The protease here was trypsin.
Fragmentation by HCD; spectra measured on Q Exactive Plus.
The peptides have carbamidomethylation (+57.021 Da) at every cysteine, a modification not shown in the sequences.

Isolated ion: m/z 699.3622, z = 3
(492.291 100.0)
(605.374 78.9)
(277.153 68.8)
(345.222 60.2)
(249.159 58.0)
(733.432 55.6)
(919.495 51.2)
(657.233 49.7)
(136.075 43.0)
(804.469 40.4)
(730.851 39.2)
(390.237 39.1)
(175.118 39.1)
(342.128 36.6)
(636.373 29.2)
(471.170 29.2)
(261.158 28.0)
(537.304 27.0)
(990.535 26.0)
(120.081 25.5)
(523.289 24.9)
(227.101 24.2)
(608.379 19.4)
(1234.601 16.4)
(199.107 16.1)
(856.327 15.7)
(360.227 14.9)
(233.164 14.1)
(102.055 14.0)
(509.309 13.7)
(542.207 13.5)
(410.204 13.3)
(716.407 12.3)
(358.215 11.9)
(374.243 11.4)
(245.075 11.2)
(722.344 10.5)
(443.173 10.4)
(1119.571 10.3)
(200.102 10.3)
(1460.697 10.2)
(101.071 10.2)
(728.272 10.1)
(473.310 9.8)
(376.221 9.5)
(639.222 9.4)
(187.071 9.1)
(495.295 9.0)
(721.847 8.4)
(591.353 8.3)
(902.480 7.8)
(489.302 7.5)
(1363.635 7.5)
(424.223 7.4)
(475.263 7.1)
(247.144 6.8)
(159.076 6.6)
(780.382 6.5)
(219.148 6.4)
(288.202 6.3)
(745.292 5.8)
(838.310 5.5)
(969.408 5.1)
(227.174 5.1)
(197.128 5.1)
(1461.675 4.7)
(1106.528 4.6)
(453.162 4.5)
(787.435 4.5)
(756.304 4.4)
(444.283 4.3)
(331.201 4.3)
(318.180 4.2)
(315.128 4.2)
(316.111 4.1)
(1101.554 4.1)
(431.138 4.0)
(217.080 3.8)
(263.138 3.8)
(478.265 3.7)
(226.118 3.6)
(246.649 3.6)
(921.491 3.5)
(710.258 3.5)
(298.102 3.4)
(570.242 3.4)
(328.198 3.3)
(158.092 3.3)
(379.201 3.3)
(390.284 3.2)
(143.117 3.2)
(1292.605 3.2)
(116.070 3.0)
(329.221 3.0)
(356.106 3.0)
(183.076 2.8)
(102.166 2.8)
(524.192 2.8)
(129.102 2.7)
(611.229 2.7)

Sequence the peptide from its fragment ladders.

Precursor record: m/z 699.3622 | charge 3+ | neutral mass 2095.065 Da.

y ladder, read from the C-terminal end, beginning with water plus a proton (19.018):
y1 175.118: +156.100 = R
y2 288.202: +113.084 = L/I
y3 345.222: +57.020 = G
y4 492.291: +147.069 = F
y5 605.374: +113.083 = L/I
y7 804.469: +199.095 = maybe A + Q; order not shown
y8 919.495: +115.026 = D
y9 990.535: +71.040 = A
y10 1119.571: +129.036 = E
y11 1234.601: +115.030 = D
y13 1460.697: +226.096 = maybe E + P; order not shown
Remaining mass between the last y ion and MH+: 635.38 = an open gap

Series: b; read from: N-terminus; start: a proton (1.007):
b2 277.153: +276.146 = maybe L/I + Y; order not shown
b3 390.237: +113.084 = L/I
b4 537.304: +147.067 = F
b5 636.373: +99.069 = V
b6 733.432: +97.059 = P
b? 1106.528: +373.096 = an open gap
b? 1292.605: +186.077 = maybe W, or A + D, or E + G; order not shown
b? 1363.635: +71.030 = A

Given the precursor mass, the b ion at 733.432 and the y ion at 1234.601 break bonds that are 129.05 apart: E
Given the precursor mass, the b ion at 1363.635 and the y ion at 605.374 break bonds that are 128.07 apart: Q

So far the sequence reads {276.146}LFVPEDEADAQLFGLR, with masses in place of the unread parts. I and L are not distinguished.

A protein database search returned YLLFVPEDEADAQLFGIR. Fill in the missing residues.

- YL: calculated 276.147, observed 276.146
Total: 2095.063 Da calculated, 2095.065 Da from the precursor.

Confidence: 0.99
Identified fragments:
- 101.071: immonium Q
- 102.055: immonium E
- 120.081: immonium F
- 136.075: immonium Y
- 158.092: y1-NH3
- 159.076: int. AD-CO
- 175.118: y1
- 187.071: int. AD
- 197.128: int. VP
- 199.107: int. PE-CO
- 200.102: int. AQ
- 217.080: int. ED-CO
- 219.148: int. FV-CO
- 227.101: int. PE
- 227.174: int. LL
- 233.164: int. LF-CO
- 245.075: int. ED
- 246.649: y4^2
- 247.144: int. FV
- 249.159: a2
- 261.158: int. LF
- 277.153: b2
- 288.202: y2
- 298.102: int. DEA-H2O
- 315.128: int. DAQ
- 316.111: int. DEA
- 318.180: int. LFG
- 328.198: y3-NH3
- 342.128: int. PED
- 345.222: y3
- 360.227: int. LFV
- 374.243: int. LLF
- 390.237: b3
- 431.138: int. DEAD
- 471.170: int. PEDE
- 473.310: int. LLFV
- 475.263: y4-NH3
- 492.291: y4
- 509.309: a4
- 537.304: b4
- 542.207: int. PEDEA
- 605.374: y5
- 608.379: a5
- 636.373: b5
- 657.233: int. PEDEAD
- 716.407: y6-NH3
- 721.847: y13-H2O^2
- 722.344: y13-NH3^2
- 730.851: y13^2
- 733.432: b6
- 780.382: y14^2
- 787.435: y7-NH3
- 804.469: y7
- 919.495: y8
- 990.535: y9
- 1101.554: y10-H2O
- 1106.528: b9
- 1119.571: y10
- 1234.601: y11
- 1292.605: b11
- 1363.635: b12
- 1460.697: y13